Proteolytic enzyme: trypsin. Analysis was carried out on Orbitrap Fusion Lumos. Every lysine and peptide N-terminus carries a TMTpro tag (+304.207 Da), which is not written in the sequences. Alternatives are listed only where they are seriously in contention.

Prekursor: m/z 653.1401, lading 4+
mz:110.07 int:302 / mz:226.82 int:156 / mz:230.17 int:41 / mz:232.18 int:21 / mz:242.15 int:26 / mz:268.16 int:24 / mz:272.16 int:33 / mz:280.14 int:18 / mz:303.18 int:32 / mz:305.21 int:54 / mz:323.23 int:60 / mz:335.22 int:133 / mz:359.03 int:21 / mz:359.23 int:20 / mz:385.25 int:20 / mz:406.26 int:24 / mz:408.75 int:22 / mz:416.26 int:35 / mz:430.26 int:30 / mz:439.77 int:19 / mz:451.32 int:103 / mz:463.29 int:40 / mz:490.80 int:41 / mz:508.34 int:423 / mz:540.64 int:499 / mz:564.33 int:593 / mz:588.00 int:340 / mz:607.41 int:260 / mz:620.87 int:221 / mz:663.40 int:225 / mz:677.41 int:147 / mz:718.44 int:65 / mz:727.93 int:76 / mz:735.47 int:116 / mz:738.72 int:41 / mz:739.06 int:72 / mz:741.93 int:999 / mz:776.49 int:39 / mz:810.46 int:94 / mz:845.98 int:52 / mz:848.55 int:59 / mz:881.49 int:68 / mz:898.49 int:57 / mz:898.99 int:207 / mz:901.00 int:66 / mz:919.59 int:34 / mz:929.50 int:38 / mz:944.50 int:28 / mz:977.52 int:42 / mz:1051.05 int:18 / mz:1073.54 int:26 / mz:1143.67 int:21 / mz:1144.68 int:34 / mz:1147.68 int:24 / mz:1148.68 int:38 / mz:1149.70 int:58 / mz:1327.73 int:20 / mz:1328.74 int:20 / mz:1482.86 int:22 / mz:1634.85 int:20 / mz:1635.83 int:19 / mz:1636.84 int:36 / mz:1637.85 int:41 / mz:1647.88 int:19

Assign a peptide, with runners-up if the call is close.
IQNRPLVDLEHAALQVGK, 99%

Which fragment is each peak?
ion	m/z
y(1)+	451.32
y(2)+	508.34
y(3)+	607.41
y(4)+	735.47
y(5)+	848.55
y(6)+	919.59
b(4)++	408.75
b(8)++	620.87
b(9)++	677.41
b(10)+	1482.86
b(10)++	741.93
b(11)++	810.46
b(11)+++	540.64
b(12)++	845.98
b(12)+++	564.33
b(13)++	881.49
b(13)+++	588.00
y(4)-NH3+	718.44
internal LQ	242.15
internal HAA	280.14
Imm-H	110.07
tag ion	305.21